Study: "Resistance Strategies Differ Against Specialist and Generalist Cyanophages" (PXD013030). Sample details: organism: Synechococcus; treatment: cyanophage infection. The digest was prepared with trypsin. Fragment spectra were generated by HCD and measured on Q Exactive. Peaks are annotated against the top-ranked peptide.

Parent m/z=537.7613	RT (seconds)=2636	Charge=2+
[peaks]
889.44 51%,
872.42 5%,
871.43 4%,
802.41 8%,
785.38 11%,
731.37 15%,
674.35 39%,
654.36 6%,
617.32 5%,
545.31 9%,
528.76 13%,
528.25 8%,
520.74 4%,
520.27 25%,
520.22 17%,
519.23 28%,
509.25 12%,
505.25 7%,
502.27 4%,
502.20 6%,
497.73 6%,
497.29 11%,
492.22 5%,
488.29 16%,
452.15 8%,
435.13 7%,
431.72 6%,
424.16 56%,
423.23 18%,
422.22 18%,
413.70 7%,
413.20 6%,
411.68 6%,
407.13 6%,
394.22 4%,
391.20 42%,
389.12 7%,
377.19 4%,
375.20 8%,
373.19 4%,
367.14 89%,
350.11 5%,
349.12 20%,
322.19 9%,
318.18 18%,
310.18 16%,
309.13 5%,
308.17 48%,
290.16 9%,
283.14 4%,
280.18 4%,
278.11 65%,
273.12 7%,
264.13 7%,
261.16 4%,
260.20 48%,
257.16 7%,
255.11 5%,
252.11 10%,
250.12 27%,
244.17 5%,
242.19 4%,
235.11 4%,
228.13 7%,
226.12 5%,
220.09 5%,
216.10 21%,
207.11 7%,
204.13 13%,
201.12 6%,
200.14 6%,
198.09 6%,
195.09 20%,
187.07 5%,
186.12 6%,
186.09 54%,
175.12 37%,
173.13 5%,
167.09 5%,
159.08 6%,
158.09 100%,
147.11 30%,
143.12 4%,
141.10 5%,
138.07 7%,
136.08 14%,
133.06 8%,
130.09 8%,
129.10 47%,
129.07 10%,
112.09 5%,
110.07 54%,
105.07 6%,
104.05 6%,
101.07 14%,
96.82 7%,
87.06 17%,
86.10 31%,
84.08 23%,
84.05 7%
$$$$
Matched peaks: none made
ID: unidentified
Measured neutral mass: 1073.508 Da